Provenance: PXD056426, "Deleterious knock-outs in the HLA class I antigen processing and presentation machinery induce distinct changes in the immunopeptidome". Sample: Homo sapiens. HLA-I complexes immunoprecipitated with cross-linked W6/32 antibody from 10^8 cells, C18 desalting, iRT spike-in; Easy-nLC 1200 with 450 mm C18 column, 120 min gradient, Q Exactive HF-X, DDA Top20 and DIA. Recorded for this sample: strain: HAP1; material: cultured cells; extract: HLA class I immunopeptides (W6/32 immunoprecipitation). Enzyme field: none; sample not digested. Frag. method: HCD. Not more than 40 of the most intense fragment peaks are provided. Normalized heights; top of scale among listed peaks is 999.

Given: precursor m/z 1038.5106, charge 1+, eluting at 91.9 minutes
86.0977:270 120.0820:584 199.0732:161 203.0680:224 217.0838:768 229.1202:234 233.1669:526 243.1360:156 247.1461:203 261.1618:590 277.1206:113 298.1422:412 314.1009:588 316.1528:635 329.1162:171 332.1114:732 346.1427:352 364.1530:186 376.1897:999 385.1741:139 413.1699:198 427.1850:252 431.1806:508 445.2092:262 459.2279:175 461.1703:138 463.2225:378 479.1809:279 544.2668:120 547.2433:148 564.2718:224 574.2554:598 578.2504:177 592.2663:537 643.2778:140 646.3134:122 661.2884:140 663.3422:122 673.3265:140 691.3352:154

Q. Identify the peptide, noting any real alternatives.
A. FLDSEVSEL, 0.99

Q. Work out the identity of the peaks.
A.
| m/z | ion |
|---|---|
| 261.1618 | b2 +FL |
| 376.1897 | b3 +D |
| 463.2225 | b4 +S |
| 592.2663 | b5 +E |
| 691.3352 | b6 +V |
| 243.1360 | y2-H2O |
| 445.2092 | b4-H2O |
| 574.2554 | b5-H2O |
| 673.3265 | b6-H2O |
| 233.1669 | a2 |
| 564.2718 | a5 |
| 663.3422 | a6 |
| 199.0732 | int. SE-H2O |
| 203.0680 | int. DS |
| 217.0838 | int. SE |
| 229.1202 | int. LD |
| 298.1422 | int. LDS-H2O |
| 314.1009 | int. DSE-H2O |
| 316.1528 | int. LDS |
| 332.1114 | int. DSE |
| 431.1806 | int. DSEV |
| 86.0977 | imm. L/I |
| 120.0820 | imm. F |

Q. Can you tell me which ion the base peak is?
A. The peak at m/z 376.1897 is assigned to b3, which represents the first 3 residues (FLD), charge 1+.